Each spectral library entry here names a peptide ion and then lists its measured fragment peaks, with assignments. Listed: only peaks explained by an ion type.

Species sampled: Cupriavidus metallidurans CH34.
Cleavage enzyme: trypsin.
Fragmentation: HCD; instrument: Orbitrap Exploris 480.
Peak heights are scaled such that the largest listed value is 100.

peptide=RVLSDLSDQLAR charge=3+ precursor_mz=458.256
158.0917: 21 y1-NH3
173.1277: 8 int LS-CO
175.0710: 5 int SD-CO
175.1187: 83 y1
201.1229: 37 int LS
203.0662: 4 int SD
239.1494: 5 b2-NH3
244.0917: 6 int DQ
246.1551: 19 y2
256.1726: 4 b2
359.2400: 16 y3
369.2604: 7 b3
456.2976: 6 b4
470.2713: 15 y4-NH3
487.3002: 24 y4
553.3069: 5 b5-H2O
554.2927: 9 b5-NH3
571.3179: 100 b5
602.3257: 25 y5
671.3406: 4 y6-H2O
684.4006: 13 b6
689.3552: 25 y6
Match confidence: 99%

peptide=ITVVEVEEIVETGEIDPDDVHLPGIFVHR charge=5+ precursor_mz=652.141
229.1180: 26 int VE
237.1344: 4 int VH
251.1486: 8 int HL
259.0926: 8 int EE
288.1187: 15 int ETG
296.1970: 16 b3-H2O
300.1552: 4 int GEI
312.1809: 8 y2
314.2079: 4 b3
328.1146: 9 int DPD
328.1862: 6 int VVE
340.1484: 5 int EVE-H2O
358.1627: 7 int EVE
411.2469: 7 y3
427.1815: 5 int PDDV
429.2339: 5 int TVVE
443.1418: 4 int DPDD
487.2039: 5 int EVEE
501.2677: 7 y13^3+
501.6031: 9 y13^3+ isotope
524.3062: 5 b5-H2O
538.3096: 4 y9^2+
542.3174: 8 b5
558.3148: 10 y4
564.2384: 15 int PDDVH
623.3766: 4 b6-H2O
641.3862: 6 b6
677.3255: 20 int PDDVHL
702.8732: 4 y12^2+
728.4204: 6 y6
751.3994: 54 y13^2+
770.4312: 7 b7
800.4005: 6 y14-NH3^2+
808.9105: 18 y14^2+
809.4140: 19 y14^2+ isotope
825.4723: 100 y7
865.4513: 11 y15^2+
881.4581: 9 b8-H2O
899.4711: 17 b8
938.5574: 20 y8
958.4796: 4 y17^2+
1012.5538: 6 b9
1064.5286: 4 y19-H2O^2+
1075.6172: 15 y9
Match confidence: 99%

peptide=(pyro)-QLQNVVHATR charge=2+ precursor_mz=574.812
158.0926: 3 y1-NH3
175.1187: 27 y1
186.1240: 8 int NV-CO
197.1282: 34 a2
209.1033: 6 int HA
214.1188: 4 int NV
225.1227: 22 b2
237.1346: 5 int VH
242.1490: 9 int LQ
243.1086: 17 int QN
276.1659: 15 y2
292.1691: 7 y5^2+
308.1719: 4 int VHA
325.1911: 3 a3
341.7052: 3 y6^2+
347.2030: 45 y3
353.1822: 59 b3
398.7255: 4 y7^2+
439.2291: 13 a4
450.1942: 8 b4-NH3
453.7500: 6 y8-H2O^2+
454.2398: 11 y8-NH3^2+
467.2262: 37 b4
484.2619: 97 y4
538.2994: 8 a5
565.8037: 3 parent-H2O^2+
566.2952: 53 b5
583.3305: 100 y5
648.3325: 3 b6-NH3
665.3693: 3 b6
682.3984: 31 y6
779.4119: 7 y7-NH3
796.4432: 48 y7
802.4246: 4 b7
907.4710: 8 y8-NH3
924.5001: 5 y8
Match confidence: 99%

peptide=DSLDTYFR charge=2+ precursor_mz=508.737
120.0806: 100 Imm-F
136.0755: 30 Imm-Y
158.0925: 10 y1-NH3
173.1282: 16 int SL-CO
175.0714: 38 a2
175.1187: 38 y1
183.1130: 9 int SL-H2O
201.1229: 17 int SL
203.0661: 21 b2
229.1183: 15 int LD
298.1396: 10 b3-H2O
305.1615: 14 y2-NH3
322.1879: 11 y2
485.2513: 14 y3
586.2977: 49 y4
683.3112: 14 y5-H2O
701.3245: 66 y5
797.3882: 10 y6-NH3
814.4109: 24 y6
Match confidence: 99%